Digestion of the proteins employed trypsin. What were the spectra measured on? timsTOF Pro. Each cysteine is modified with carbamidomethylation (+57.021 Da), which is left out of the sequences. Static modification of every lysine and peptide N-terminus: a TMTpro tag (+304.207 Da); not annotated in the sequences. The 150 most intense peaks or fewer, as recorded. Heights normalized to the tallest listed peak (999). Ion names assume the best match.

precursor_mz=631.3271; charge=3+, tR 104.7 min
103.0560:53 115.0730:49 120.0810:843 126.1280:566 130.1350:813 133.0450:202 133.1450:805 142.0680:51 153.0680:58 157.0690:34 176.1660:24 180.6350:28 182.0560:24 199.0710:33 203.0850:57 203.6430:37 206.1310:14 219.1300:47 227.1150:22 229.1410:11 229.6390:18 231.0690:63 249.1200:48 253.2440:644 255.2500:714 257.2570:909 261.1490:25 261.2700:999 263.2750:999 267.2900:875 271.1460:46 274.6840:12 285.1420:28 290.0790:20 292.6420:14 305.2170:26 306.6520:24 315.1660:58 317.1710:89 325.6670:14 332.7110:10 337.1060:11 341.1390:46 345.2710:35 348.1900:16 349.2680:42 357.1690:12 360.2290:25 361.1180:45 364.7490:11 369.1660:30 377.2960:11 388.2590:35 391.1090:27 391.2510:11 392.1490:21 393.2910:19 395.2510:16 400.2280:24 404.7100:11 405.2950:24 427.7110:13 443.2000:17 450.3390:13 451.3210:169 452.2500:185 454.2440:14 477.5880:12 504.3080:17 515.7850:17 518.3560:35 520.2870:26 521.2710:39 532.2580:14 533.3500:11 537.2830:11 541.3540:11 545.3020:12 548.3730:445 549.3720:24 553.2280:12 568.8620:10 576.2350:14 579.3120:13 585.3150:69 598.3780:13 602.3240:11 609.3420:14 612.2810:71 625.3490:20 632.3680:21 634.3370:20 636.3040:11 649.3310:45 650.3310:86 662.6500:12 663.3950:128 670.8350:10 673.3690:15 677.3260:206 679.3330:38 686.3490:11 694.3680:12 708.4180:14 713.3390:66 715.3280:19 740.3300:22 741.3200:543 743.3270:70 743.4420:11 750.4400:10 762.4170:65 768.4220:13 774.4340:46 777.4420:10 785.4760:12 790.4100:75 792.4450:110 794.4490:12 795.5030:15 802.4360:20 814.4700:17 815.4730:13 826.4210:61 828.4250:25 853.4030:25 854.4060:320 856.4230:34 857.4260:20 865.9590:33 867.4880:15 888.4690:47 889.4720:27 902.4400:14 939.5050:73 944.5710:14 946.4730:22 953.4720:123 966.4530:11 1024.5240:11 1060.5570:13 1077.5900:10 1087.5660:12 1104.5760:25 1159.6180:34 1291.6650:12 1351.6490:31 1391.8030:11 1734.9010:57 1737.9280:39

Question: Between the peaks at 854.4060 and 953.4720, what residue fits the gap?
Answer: Here the gap is 99.0660, a match for valine (V) with its residue mass of 99.0684.

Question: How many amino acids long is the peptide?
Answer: Peptide length = 10 residues.

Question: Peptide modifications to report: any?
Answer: Reportable modification: yes; oxidation on M1.

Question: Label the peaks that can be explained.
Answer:
* 451.32 = y1 +K
* 548.37 = y2 +P
* 663.40 = y3 +D
* 792.45 = y4 +E
* 939.51 = y5 +F
* 452.25 = b1 +M(+15.99)
* 612.28 = b2 +C
* 741.32 = b3 +E
* 854.41 = b4 +I
* 953.47 = b5 +V
* 774.43 = y4-H2O
* 677.33 = b3-CH4SO
* 790.41 = b4-CH4SO
* 889.47 = b5-CH4SO
* 713.34 = a3
* 360.23 = int(IVF)
* 120.08 = imm F
* 305.22 = cleaved tag
* 126.13 = reporter
* 130.14 = reporter
* 133.15 = reporter
* 549.37 = y2 13C

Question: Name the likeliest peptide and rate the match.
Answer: {"M(+15.99)CEIVFEDPK": 0.99}

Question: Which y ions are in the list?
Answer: y1, y2, y3, y4 and y5.

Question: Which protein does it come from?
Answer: Bifunctional glutamate/proline--tRNA ligase (EPRS1, Q7SIA2), residues 1250 to 1259 (not unique: other genes encoding it, 1).